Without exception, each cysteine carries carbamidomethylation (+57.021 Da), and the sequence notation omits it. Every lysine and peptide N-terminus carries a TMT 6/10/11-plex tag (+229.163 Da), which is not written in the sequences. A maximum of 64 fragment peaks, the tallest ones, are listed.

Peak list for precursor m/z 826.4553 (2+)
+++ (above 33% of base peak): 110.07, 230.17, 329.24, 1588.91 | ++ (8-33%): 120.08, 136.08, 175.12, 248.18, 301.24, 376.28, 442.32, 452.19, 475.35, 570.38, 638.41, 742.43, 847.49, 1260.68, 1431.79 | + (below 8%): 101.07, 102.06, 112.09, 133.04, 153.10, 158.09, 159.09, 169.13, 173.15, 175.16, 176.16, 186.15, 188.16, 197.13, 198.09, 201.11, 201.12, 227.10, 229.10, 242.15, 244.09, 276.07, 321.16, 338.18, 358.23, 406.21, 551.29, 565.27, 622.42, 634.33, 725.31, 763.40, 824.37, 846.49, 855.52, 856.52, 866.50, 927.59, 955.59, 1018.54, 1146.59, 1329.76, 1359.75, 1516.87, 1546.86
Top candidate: VLQGDLVM(+15.99)NVYR [99%]
Modifications: oxidation on M8; Formula: C70[13C]4H123N18[15N]O21S; Monoisotopic mass: 1650.8966 Da; Mass error: -0.3 ppm; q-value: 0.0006; From protein: Fatty acid synthase (FASN, P49327); Species: Homo sapiens; Precursor neutral mass: 1650.896 Da; Order not shown by the fragments: G4-D5, V7-M8, N9-V10
Peak labels: y1 175.12; y2 338.18; y4 551.29; b1 329.24; b2 442.32; b3 570.38; b5 742.43; b6 855.52; y1-NH3 158.09; y2-NH3 321.16; y5-CH4SO 634.33; y7-CH4SO 846.49; y9-CH4SO 1018.54; y10-CH4SO 1146.59; a1 301.24; Q immonium 101.07; R-NH3 immonium 112.09; Y immonium 136.08; cleaved tag 230.17

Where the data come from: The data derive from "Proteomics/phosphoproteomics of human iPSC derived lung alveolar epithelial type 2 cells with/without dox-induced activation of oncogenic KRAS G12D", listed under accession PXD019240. Derived from Homo sapiens. Experimental condition: strain: iPSC line with NKX2-1 GFP and SFTPC tdTomato reporters; material: iPSC-derived alveolar epithelial type 2 cells; genotype: doxycycline-inducible KRAS G12D in AAVS1; extract: whole proteome; tmt mix: doxycycline vs vehicle. Digestion of the proteins employed trypsin. The instrument used was Q Exactive HF-X. Where isotope peaks gave a fragment's charge, it was converted to its singly charged m/z.